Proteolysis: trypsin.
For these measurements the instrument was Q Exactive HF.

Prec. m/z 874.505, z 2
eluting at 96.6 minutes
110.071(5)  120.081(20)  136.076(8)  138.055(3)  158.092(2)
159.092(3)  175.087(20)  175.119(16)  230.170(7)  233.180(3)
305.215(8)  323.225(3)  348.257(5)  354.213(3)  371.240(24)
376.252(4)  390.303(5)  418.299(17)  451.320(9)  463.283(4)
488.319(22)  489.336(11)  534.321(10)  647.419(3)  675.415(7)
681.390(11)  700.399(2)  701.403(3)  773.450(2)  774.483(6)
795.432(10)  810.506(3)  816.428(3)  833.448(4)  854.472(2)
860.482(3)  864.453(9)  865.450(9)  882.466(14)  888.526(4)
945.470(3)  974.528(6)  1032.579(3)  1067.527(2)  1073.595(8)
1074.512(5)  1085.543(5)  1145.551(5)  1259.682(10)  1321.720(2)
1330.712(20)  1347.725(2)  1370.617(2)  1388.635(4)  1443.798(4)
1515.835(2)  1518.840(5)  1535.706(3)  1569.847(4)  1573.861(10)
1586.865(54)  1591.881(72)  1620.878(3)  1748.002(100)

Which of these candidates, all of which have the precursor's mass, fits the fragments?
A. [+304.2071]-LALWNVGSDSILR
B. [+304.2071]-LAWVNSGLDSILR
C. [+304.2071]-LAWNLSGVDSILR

(B)

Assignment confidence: confident, 99%
Peaks accounted for:
| m/z | ion |
|---|---|
| 1748.002 | prec |
| 488.319 | y4 |
| 1330.712 | y12 |
| 418.299 | b1 |
| 175.119 | y1 |
| 489.336 | b2 |
| 1259.682 | y11 |
| 305.215 | cleaved tag |
| 1073.595 | y10 |
| 675.415 | b3 |
| 774.483 | b4 |
| 974.528 | y9 |
| 390.303 | a1 |
| 888.526 | b5 |
| 860.482 | y8 |
| 1032.579 | b7 |
| 647.419 | a3 |
| 159.092 | immonium W |
| 158.092 | y1-NH3 |
| 1347.725 | b10 |
| 773.450 | y7 |